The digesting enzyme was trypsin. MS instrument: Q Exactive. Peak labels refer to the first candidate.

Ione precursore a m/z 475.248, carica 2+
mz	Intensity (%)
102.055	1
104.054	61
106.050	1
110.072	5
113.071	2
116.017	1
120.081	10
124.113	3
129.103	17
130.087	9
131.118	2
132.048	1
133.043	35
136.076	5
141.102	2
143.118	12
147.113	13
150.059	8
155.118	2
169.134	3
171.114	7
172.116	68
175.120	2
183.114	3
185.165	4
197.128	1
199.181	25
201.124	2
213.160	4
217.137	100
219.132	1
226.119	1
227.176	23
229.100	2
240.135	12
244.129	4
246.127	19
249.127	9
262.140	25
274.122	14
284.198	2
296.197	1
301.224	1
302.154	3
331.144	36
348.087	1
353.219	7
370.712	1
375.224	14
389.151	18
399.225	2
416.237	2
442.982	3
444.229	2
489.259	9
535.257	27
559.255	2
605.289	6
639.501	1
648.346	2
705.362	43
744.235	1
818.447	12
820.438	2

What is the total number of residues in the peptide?
Peptide length = 8 residues.

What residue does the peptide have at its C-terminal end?
K, that is, lysine.

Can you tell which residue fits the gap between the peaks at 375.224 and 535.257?
The match is cysteine (C) with carbamidomethylation: gap 160.033, residue mass 160.031.

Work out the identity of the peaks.
y1 +K	147.113
y2 +D	262.140
y3 +L	375.224
y4 +C[Carbamidomethyl]	535.257
y5 +L	648.346
y6 +G	705.362
y7 +L	818.447
b3 +MLG	302.154
y1-H2O	129.103
y1-NH3	130.087
y2-H2O	244.129
a2	217.137
int. LG-CO	143.118
int. LG	171.114
int. LC[Carbamidomethyl]-CO	246.127
int. LC[Carbamidomethyl]	274.122
int. LGL	284.198
int. GLC[Carbamidomethyl]	331.144
int. C[Carbamidomethyl]LD	389.151
int. LGLC[Carbamidomethyl]	444.229
immonium M	104.054
immonium C(cam)	133.043

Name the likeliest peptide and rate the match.
MLGLC[Carbamidomethyl]LDK (99%)

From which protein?
Flavodoxin (FUT82_06030, A0A0B7GVF8, Treponema phagedenis), residues 135 to 142 (other genes whose proteins hold it: 1).

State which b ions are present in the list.
b3.

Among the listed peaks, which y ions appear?
y1, y2, y3, y4, y5, y6 and y7.